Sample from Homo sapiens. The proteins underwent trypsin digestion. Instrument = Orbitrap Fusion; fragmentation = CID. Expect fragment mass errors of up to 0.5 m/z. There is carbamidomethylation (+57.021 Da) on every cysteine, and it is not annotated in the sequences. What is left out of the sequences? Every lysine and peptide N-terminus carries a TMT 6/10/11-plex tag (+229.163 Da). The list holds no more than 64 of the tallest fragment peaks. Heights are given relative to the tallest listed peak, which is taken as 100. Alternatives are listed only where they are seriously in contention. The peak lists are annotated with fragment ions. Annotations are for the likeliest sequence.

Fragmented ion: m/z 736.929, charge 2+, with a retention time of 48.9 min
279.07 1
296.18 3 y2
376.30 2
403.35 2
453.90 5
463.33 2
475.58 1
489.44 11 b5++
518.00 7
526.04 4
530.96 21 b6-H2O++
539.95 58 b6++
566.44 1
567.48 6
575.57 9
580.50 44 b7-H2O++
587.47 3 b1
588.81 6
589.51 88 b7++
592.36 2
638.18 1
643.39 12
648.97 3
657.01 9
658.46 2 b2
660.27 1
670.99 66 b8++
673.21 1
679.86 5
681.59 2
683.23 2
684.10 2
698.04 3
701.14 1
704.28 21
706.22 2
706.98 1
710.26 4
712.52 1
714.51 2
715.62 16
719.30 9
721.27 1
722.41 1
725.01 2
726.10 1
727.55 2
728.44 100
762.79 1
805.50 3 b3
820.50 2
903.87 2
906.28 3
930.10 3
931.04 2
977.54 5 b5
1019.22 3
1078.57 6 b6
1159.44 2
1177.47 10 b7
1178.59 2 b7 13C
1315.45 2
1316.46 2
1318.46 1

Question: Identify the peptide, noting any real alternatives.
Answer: KAFTATVYN (99%)

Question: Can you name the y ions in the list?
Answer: y2.

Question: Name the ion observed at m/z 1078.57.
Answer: m/z 1078.57 corresponds to b6, i.e. the first 6 residues (KAFTAT), charge 1+.

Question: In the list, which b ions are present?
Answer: b1, b2, b3, b5, b6, b7 and b8.

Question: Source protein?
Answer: Kinetochore protein Spc25 (SPC25, Q9HBM1), residues 216 to 224.